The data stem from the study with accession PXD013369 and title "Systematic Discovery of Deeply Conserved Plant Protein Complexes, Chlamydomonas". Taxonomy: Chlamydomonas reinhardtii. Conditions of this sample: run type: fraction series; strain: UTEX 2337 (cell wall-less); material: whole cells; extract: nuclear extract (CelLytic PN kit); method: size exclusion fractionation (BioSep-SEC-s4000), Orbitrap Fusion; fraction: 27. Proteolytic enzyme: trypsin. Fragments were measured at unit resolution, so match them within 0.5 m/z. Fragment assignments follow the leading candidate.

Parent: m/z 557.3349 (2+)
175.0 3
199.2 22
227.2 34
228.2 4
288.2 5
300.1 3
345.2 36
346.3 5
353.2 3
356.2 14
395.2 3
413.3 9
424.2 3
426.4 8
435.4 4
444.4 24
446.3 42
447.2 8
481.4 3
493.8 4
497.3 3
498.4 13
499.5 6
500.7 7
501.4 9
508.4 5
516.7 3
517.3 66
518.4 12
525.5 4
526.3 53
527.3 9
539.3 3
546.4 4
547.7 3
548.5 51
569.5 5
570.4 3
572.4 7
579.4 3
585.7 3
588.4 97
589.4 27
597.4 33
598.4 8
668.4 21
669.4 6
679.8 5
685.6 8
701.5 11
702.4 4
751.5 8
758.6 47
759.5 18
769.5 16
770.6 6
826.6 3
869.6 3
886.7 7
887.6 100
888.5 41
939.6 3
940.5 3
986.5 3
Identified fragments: 175.0 y1 | 288.2 y2 | 345.2 y3 | 446.3 y4 | 517.3 y5 | 588.4 y6 | 701.5 y7 | 758.6 y8 | 887.6 y9 | 444.4 y9^2+ | 227.2 b2 | 356.2 b3 | 413.3 b4 | 526.3 b5 | 597.4 b6 | 668.4 b7 | 769.5 b8 | 826.6 b9 | 939.6 b10 | 869.6 y9-H2O | 395.2 b4-H2O | 508.4 b5-H2O | 579.4 b6-H2O | 751.5 b8-H2O | 199.2 a2 | 498.4 a5 | 548.5 precursor-H2O^2+ | 447.2 y4 M+1 | 518.4 y5 M+1 | 527.3 b5 M+1 | 589.4 y6 M+1 | 598.4 b6 M+1 | 669.4 b7 M+1 | 702.4 y7 M+1 | 759.5 y8 M+1 | 770.6 b8 M+1 | 888.5 y9 M+1
Peptide: LLEGLAATGLR
Confidence in the match: confident
Alternative assignments: none
Mods: none
Elemental formula: C49H88N14O15
Order not shown by the fragments: none